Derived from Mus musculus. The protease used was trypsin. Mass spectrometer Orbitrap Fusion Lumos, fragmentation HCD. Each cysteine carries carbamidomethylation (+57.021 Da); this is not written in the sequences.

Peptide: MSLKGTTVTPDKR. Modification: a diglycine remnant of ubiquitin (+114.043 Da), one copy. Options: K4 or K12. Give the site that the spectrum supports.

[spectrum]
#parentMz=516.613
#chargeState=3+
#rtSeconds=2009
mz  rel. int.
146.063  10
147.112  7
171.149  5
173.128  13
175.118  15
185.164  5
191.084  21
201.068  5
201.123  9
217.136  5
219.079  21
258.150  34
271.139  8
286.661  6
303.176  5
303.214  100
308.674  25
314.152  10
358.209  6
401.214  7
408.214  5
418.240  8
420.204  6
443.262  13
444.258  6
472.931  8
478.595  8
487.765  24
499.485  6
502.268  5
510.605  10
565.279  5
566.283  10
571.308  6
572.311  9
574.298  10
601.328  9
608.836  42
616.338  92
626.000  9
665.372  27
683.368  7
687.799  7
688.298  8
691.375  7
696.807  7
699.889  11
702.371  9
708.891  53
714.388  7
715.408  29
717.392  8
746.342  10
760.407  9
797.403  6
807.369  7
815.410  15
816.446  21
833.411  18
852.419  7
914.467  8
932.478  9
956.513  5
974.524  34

When tested against y4²⁺ at 258.150, y2 at 303.214 and y5 at 616.338, the placement at K4 holds and the placement at K12 does not. site: K4 | peptide: MSLK(+114.04)GTTVTPDKR.

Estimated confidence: 0.99
Interpreted peaks:
SL-CO internal	173.128
y1	175.118
a2	191.084
b2-H2O	201.068
SL internal	201.123
b2	219.079
y4²⁺	258.150
y2	303.214
y5²⁺	308.674
b3-H2O	314.152
y6²⁺	358.209
y3-NH3	401.214
y3	418.240
SLK(+114.04) internal	443.262
y12³⁺	472.931
y9²⁺	487.765
precursor-H2O³⁺	510.605
b4	574.298
y10²⁺	608.836
y5	616.338
y11²⁺	665.372
y12-H2O²⁺	699.889
y12²⁺	708.891
y6	715.408
b7-H2O	815.410
y7	816.446
b7	833.411
b8-H2O	914.467
b8	932.478
y9-H2O	956.513
y9	974.524